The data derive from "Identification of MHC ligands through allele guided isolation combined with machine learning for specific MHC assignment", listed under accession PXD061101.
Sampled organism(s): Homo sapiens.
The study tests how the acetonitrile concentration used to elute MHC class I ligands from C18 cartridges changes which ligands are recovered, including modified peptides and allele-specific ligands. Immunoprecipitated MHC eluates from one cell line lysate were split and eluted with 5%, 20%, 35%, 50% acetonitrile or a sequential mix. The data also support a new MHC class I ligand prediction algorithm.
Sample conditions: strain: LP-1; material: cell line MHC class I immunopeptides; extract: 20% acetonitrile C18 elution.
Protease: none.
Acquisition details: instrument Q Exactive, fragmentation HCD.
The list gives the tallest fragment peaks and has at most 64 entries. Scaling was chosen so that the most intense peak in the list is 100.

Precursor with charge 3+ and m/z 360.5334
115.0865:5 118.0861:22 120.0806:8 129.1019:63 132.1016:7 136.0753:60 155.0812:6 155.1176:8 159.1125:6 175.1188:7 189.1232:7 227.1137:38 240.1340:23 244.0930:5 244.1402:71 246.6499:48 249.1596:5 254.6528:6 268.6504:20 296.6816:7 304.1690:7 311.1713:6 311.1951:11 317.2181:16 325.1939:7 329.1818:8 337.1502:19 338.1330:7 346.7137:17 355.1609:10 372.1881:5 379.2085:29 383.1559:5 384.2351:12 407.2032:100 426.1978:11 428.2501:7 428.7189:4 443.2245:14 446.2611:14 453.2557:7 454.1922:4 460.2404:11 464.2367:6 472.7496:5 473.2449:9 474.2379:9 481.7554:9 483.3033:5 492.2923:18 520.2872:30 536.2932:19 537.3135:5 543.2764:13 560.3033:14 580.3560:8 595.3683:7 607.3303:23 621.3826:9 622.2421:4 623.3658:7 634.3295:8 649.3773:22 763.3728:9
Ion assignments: 118.0861 (y(1)) | 136.0753 (imm Y) | 159.1125 (y(3)²⁺) | 189.1232 (y(2)) | 227.1137 (b(2)-NH3) | 244.0930 (NE internal) | 244.1402 (b(2)) | 311.1713 (EKA-H2O internal) | 317.2181 (y(3)) | 329.1818 (EKA internal) | 372.1881 (NEK internal) | 379.2085 (a(3)) | 407.2032 (b(3)) | 428.2501 (y(4)-H2O) | 443.2245 (NEKA internal) | 446.2611 (y(4)) | 472.7496 (b(8)-H2O²⁺) | 473.2449 (b(8)-NH3²⁺) | 481.7554 (b(8)²⁺) | 492.2923 (a(4)) | 520.2872 (b(4)) | 543.2764 (y(5)-NH3) | 560.3033 (y(5)) | 634.3295 (b(5)) | 763.3728 (b(6))
Match: SRYLNEKAV - confident, 99%
Modifications: none | Precursor error: +1.2 ppm | Intensity explained: 53% | Backbone bonds with an ion: 7 of 8 | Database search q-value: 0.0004 | Protein: Phosphatidylinositol-binding clathrin assembly protein (PICALM, Q13492) | Taxon: Homo sapiens | Neutral mass: 1078.578 Da | Residues whose order the peaks leave open: S1-R2